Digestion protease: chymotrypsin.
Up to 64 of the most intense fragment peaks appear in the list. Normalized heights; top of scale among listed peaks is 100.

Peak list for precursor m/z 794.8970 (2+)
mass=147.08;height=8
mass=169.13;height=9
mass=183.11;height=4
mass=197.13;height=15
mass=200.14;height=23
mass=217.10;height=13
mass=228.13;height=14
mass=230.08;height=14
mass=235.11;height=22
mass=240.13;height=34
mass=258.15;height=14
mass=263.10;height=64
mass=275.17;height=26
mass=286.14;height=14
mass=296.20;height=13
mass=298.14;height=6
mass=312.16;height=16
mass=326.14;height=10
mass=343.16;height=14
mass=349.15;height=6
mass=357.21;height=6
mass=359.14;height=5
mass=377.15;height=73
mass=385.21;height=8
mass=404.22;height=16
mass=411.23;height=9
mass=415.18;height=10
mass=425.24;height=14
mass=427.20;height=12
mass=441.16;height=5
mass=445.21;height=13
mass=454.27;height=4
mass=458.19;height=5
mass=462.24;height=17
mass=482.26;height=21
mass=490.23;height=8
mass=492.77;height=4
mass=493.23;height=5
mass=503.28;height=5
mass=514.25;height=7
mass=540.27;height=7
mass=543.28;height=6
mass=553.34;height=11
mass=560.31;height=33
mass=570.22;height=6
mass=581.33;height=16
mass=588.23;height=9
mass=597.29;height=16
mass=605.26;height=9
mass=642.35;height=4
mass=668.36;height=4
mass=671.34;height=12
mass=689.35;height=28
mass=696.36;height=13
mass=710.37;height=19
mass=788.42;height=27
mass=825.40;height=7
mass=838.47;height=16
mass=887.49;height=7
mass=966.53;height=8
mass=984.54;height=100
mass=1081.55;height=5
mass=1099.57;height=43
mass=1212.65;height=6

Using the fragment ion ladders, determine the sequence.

At charge 2+, a precursor m/z of 794.8970 gives a neutral mass of 1587.779 Da.

The y ladder begins at 19.018 (water plus a proton) and is read from the C-terminus:
y1 147.08: +128.06 = Q
y2 275.17: +128.09 = K
y3 404.22: +129.05 = E
y4 503.28: +99.06 = V
y5 560.31: +57.03 = G
y6 689.35: +129.04 = E
y7 788.42: +99.07 = V
y8 887.49: +99.07 = V
y9 984.54: +97.05 = P
y10 1099.57: +115.03 = D
y11 1212.65: +113.08 = L/I
Mass difference, last y ion to MH+: 376.14 = an unresolved gap

b series from the N-terminal end, starting value H+ (1.007):
b2 263.10: +262.09 = a gap that may be D + F, or M + M (this step gives no order)
b3 377.15: +114.05 = N
b4 490.23: +113.08 = L/I
b5 605.26: +115.03 = D

These singly charged ions give only part of the sequence: <gap 262.09>NLDPVVEGVEKQ. Any L could be I.

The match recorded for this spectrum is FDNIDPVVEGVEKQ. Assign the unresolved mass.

Gap 262.09 -> FD (262.095)
Its calculated mass is 1587.778 Da, and the precursor gives 1587.779.

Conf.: confident
Fragment matches: y1 at 147.08 | internal PV-CO at 169.13 | internal PV at 197.13 | internal NI-CO at 200.14 | internal NI at 228.13 | internal DN at 230.08 | a2 at 235.11 | y2-NH3 at 258.15 | b2 at 263.10 | y2 at 275.17 | internal VEG at 286.14 | internal PVV at 296.20 | internal DPV at 312.16 | internal DNI at 343.16 | a3 at 349.15 | internal VEK at 357.21 | b3-H2O at 359.14 | b3 at 377.15 | internal VVEG at 385.21 | y3 at 404.22 | internal DPVV at 411.23 | internal EGVE at 415.18 | internal IDPV at 425.24 | internal DNID at 458.19 | a4 at 462.24 | internal PVVEG at 482.26 | b4 at 490.23 | y9^2+ at 492.77 | y4 at 503.28 | y5-NH3 at 543.28 | y5 at 560.31 | internal PVVEGV at 581.33 | b5-NH3 at 588.23 | b5 at 605.26 | y6-H2O at 671.34 | y6 at 689.35 | y7 at 788.42 | y8 at 887.49 | y9-H2O at 966.53 | y9 at 984.54 | y10-H2O at 1081.55 | y10 at 1099.57 | y11 at 1212.65